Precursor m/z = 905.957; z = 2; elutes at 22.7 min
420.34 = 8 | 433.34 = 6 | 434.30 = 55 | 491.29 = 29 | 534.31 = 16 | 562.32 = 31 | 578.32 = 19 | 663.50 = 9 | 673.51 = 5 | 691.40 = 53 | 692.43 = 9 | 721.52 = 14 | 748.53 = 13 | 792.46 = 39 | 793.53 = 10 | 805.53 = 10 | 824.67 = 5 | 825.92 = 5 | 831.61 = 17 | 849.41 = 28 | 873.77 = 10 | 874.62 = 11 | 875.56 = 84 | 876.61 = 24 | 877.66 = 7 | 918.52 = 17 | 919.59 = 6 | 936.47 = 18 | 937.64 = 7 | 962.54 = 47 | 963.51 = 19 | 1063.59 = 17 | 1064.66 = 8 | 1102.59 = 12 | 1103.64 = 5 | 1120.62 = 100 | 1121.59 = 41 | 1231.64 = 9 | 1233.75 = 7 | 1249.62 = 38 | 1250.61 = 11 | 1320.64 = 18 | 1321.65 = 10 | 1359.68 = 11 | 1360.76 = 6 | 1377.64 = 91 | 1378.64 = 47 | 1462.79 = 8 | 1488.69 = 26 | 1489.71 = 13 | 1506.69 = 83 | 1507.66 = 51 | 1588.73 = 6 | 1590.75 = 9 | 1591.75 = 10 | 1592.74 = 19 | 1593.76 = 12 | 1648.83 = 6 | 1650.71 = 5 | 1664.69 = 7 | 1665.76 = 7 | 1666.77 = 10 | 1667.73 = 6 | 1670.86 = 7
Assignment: [+304.2054]-EGAEGTSPSLSAASSR
Match confidence: 99%
Chemical formula: C66[13C]7H123N22[15N]O30
Calculated mass: 1809.9011 Da
Bonds covered: 9 of 15
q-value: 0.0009
Protein match: AFG2 AAA ATPase homolog A (Afg2a, A0A8I6A2A6)
Precursor neutral mass: 1809.899 Da
Peak annotations: y12+ 1120.62; y15+ 1377.64; y9+ 875.56; b1+ 434.30; y7+ or b4+ 691.40; y10+ 962.54; y15+ isotope 1378.64; y12+ isotope 1121.59; y13+ 1249.62; b3+ 562.32; y5+ or b2+ 491.29; b6+ 849.41; y9+ isotope 876.61; y6+ 578.32; y10+ isotope 963.51; b7+ 936.47; y14+ or b11+ 1320.64; b7-H2O+ 918.52; y11+ 1063.59; a3+ 534.31; b5+ 748.53; b9-H2O+ or y12-H2O+ 1102.59; y15-H2O+ 1359.68; y13+ isotope 1250.61; y13-H2O+ 1231.64; y11+ isotope 1064.66; b13+ 1462.79; y4+ 420.34; b10+ 1233.75; b7+ isotope 937.64; y15-H2O+ isotope 1360.76; b7-H2O+ isotope 919.59

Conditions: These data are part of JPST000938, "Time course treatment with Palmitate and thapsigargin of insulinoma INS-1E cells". The sample material stems from Rattus rattus. Sample details: material: INS-1E insulinoma cells; strain: INS-1E. The proteins were cleaved with trypsin. Fragmentation was carried out by CID, with LTQ Orbitrap Velos as the instrument. Expect fragment mass errors of up to 0.5 m/z.